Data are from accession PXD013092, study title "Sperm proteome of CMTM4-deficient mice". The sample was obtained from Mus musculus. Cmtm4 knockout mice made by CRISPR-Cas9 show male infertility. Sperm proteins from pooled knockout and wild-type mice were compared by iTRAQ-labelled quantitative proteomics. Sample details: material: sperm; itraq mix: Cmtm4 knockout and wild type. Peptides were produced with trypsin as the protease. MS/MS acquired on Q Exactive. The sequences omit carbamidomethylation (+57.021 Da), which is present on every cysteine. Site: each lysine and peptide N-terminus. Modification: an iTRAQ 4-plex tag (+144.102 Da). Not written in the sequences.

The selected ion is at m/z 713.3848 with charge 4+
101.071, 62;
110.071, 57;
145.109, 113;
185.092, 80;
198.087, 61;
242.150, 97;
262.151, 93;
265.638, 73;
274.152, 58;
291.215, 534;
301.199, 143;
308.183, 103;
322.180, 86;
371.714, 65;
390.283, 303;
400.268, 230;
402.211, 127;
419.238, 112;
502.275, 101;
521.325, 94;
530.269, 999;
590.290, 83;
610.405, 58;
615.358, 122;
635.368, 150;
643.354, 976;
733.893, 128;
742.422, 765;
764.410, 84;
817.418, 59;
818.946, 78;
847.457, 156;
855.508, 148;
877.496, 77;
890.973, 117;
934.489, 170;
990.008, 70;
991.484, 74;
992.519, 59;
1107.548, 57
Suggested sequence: EQQIVIQSSGGLSKDDIENMVK (very strong)
Modifications: only the fixed ones
Formula: C113[13C]9H208N31[15N]3O41S
Theoretical neutral mass: 2849.5170 Da
Precursor mass error: -2.4 ppm
Backbone bonds with an ion: 19 of 21
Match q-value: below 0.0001
Protein match: Stress-70 protein, mitochondrial (Hspa9, P38647)
Organism: Mus musculus
Observed mass: 2849.510 Da
Explained peaks: {"Q immonium": 101.071, "cleaved tag": 145.109, "int(QI)": 242.150, "b1": 274.152, "y1": 291.215, "y2": 390.283, "b2": 402.211, "a3": 502.275, "y3": 521.325, "b3": 530.269, "int(SKDD)": 590.290, "a4": 615.358, "y4": 635.368, "b4": 643.354, "y10^2": 733.893, "b5": 742.422, "y5": 764.410, "y12^2": 818.946, "y13^2": 847.457, "b6": 855.508, "y6": 877.496, "y14^2": 890.973, "y15^2": 934.489, "y16-17^2": 990.008, "y7": 992.519, "y8": 1107.548}